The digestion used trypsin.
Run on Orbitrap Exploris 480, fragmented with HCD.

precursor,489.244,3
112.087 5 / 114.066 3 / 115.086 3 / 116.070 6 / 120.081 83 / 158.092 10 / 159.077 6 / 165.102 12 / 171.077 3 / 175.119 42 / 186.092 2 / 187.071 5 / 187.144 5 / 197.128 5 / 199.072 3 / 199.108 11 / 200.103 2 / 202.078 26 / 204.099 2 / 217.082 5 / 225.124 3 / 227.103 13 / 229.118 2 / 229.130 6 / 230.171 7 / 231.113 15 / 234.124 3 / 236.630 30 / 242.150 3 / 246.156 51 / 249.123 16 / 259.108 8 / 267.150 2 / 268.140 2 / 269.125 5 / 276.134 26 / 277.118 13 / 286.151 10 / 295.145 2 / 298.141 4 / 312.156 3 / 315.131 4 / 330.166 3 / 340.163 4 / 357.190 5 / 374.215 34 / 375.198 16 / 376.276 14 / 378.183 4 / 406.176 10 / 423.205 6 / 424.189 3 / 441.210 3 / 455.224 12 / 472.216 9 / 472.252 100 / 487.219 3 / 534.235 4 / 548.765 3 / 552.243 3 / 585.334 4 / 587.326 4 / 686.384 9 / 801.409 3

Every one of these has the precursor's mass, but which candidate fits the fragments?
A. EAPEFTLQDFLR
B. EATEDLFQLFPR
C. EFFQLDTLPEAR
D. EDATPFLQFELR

The answer is C.

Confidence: 0.90
Annotated peaks: 112.09 = Imm-R-NH3, 120.08 = Imm-F, 158.09 = y1-NH3, 175.12 = y1, 199.07 = int(DT-H2O), 199.11 = int(PE-CO), 217.08 = int(DT), 227.10 = int(PE), 229.12 = int(LD), 229.13 = y2-NH3, 236.63 = y4^2, 242.15 = int(QL), 246.16 = y2, 249.12 = a2, 259.11 = b2-H2O, 267.15 = int(FF-CO), 276.13 = int(FQ), 277.12 = b2, 295.15 = int(FF), 298.14 = int(PEA), 312.16 = int(LDT-H2O), 330.17 = int(LDT), 357.19 = y3-H2O, 375.20 = y3, 406.18 = b3-H2O, 423.21 = int(FFQ), 424.19 = b3, 455.22 = y4-NH3, 472.25 = y4, 534.24 = b4-H2O, 552.24 = b4, 585.33 = y5, 686.38 = y6, 801.41 = y7